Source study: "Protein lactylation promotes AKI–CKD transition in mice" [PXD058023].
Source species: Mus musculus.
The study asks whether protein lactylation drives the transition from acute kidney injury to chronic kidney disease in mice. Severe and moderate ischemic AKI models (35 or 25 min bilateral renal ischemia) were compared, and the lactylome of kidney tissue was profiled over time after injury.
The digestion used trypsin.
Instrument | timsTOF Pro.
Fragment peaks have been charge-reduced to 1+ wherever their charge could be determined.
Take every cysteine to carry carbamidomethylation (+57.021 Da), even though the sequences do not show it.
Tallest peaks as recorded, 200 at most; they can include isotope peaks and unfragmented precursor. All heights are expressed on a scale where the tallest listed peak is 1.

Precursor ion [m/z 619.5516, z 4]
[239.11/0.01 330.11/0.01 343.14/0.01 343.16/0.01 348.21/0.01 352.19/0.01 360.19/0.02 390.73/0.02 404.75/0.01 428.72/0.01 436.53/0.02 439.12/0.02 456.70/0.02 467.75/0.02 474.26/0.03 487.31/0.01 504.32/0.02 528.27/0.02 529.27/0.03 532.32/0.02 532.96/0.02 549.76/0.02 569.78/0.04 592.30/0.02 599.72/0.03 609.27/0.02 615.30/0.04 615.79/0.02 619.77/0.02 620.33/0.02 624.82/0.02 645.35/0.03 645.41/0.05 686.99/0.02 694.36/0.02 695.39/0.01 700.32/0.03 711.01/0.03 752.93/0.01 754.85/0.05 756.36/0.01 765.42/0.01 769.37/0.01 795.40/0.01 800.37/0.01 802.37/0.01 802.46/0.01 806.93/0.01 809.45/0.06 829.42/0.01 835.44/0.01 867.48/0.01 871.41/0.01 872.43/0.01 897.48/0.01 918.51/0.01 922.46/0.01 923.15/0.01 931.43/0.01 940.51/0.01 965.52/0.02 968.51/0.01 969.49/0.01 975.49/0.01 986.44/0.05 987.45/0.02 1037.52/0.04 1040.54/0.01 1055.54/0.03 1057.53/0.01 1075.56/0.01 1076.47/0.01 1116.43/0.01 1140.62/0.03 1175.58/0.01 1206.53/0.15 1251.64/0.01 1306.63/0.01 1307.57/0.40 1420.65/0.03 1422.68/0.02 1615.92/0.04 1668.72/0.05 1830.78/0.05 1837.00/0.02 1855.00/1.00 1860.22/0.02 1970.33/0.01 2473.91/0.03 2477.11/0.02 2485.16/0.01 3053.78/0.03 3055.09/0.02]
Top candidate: IAPHIIYCSITGYGQTGPM[+15.9949]SHR - probable, 90%
Modifications: oxidation on M19 | Formula: C108H167N31O32S2 | Theoretical neutral mass: 2474.1835 Da | Protein match: Succinyl-CoA:glutarate CoA-transferase (Sugct, Q7TNE1) | Taxon: Mus musculus | Measured neutral mass: 2474.177 Da
Fragment ions: 404.75 b7++; 436.53 y12+++; 456.70 y8-NH3++; 528.27 b9++; 532.32 b5; 615.30 prec-NH3++++; 645.41 b6; 700.32 y6; 940.51 a8; 968.51 b8; 986.44 y9; 1037.52 b9-H2O; 1055.54 b9; 1206.53 y11; 1251.64 b11-H2O; 1307.57 y12; 1420.65 y13; 1830.78 y16